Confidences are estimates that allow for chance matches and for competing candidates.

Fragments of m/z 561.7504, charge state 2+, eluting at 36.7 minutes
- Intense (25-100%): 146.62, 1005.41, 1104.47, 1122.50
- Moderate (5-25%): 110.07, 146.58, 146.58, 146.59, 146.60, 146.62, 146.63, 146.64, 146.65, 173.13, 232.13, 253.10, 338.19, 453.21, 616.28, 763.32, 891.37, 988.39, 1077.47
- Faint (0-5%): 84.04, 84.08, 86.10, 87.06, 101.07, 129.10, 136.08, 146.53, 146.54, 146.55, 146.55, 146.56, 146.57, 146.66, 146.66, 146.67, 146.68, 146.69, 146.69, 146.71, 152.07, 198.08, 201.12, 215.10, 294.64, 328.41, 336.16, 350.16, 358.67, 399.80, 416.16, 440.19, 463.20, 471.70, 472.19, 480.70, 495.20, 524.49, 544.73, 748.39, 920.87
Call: SLHDYM[+15.9949]QNV, secure
Elemental formula: C47H71N13O17S
Monoisotopic mass: 1121.4812 Da
Bond coverage: 7 of 8
From protein: Arf-GAP with GTPase, ANK repeat and PH domain-containing protein 1 (AGAP1, Q9UPQ3)
Position in protein: 383-391
Species: Homo sapiens
Neutral mass: 1121.486 Da
Identified fragments:
  84.04 Imm-Q-NH3
  86.10 Imm-L/I
  87.06 Imm-N
  101.07 Imm-Q
  110.07 Imm-H
  136.08 Imm-Y
  173.13 a2+
  201.12 b2+
  215.10 y2-NH3+
  232.13 y2+
  338.19 b3+
  416.16 int(HDY)
  453.21 b4+
  616.28 b5+
  763.32 b6+
  891.37 b7+
  988.39 b8-NH3+
  1005.41 b8+
  1122.50 prec+

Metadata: Sample: Homo sapiens. No protease was added before measurement. Instrument used: Orbitrap Fusion.